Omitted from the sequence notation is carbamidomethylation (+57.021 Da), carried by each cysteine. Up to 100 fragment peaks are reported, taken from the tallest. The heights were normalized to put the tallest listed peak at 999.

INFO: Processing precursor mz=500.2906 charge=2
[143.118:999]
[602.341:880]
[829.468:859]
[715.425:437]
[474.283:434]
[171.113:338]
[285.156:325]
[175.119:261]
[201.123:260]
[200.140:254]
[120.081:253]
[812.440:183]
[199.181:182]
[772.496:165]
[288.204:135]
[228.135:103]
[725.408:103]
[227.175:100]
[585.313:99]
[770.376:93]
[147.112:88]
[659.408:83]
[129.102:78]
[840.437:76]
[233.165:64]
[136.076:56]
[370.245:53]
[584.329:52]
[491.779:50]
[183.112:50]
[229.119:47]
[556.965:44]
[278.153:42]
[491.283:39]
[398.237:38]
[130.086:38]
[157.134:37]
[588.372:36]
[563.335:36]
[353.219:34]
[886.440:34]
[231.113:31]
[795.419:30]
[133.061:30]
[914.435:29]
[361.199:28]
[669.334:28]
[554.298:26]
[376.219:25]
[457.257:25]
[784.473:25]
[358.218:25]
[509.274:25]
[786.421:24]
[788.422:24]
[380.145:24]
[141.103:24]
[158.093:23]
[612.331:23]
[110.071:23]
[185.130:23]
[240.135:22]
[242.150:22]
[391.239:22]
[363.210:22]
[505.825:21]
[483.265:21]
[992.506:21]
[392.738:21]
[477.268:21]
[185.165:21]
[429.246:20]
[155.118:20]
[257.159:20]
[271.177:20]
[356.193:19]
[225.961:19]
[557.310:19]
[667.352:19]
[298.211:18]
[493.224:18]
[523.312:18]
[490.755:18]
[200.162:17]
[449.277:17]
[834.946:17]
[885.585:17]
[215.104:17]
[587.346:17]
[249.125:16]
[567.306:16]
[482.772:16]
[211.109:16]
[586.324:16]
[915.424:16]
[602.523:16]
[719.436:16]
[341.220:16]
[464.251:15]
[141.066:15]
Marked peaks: 175.119 y1; 288.204 y2; 474.283 y3; 602.341 y4; 715.425 y5; 358.218 y5(2+); 829.468 y6; 171.113 b2; 285.156 b3; 398.237 b4; 158.093 y1-NH3; 271.177 y2-NH3; 457.257 y3-NH3; 584.329 y4-H2O; 585.313 y4-NH3; 812.440 y6-NH3; 509.274 b5-NH3; 143.118 a2; 257.159 a3; 370.245 a4; 491.283 parent-H2O(2+); 491.779 parent-NH3(2+); 200.140 internal LN-CO; 228.135 internal LN; 242.150 internal IQ; 341.220 internal LNI; 356.193 internal NIQ
Proposed sequence: GLNIQWLR
Certainty: 0.99
Modifications: none
Molecular formula: C46H74N14O11
Calculated mass: 998.5661 Da
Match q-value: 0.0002
Probably mixed in: LLLALVQTK (2+, m/z 499.83): 147.112 y1; 227.175 b2; 376.219 y3; 588.372 y5; 659.408 y6; 772.496 y7

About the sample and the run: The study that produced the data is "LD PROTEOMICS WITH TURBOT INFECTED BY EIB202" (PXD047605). Origin (species): Scophthalmus maximus. Sample conditions: material: liver lipid droplets; time: 48 hours post-injection; treatment: PBS injection (control). Proteins were proteolysed with trypsin. Measured on Q Exactive HF (HCD).